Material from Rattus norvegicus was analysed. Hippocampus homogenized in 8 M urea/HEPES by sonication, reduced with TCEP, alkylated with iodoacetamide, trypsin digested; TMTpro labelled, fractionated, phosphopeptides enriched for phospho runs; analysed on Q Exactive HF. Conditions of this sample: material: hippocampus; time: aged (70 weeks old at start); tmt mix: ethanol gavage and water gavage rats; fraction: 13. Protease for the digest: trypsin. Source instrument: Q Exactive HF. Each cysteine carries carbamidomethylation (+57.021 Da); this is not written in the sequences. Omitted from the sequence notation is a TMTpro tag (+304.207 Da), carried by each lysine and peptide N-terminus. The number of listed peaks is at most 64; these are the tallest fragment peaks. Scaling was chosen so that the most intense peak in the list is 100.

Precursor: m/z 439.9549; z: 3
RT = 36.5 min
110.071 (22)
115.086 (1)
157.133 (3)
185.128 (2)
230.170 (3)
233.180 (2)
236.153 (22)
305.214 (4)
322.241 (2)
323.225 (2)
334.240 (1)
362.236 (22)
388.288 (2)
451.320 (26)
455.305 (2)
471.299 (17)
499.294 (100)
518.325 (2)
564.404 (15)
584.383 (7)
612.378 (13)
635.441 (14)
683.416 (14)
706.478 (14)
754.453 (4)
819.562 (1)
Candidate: GHIAALK
Estimated confidence: very high, 99%
Modifications: only the fixed ones; Calculated mass: 1316.8426 Da; Precursor error: +0.2 ppm; Intensity explained: 88%; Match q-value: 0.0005; Protein: UDP-glucose 4-epimerase (Gale, P18645); Location: 249-255; Measured neutral mass: 1316.843 Da
Explained peaks:
110.07 imm. H
157.13 int(IA-CO)
185.13 int(IA)
305.21 whole tag
334.24 a(1)
362.24 b(1)
451.32 y(1)
471.30 a(2)
499.29 b(2)
564.40 y(2)
584.38 a(3)
612.38 b(3)
635.44 y(3)
683.42 b(4)
706.48 y(4)
754.45 b(5)
819.56 y(5)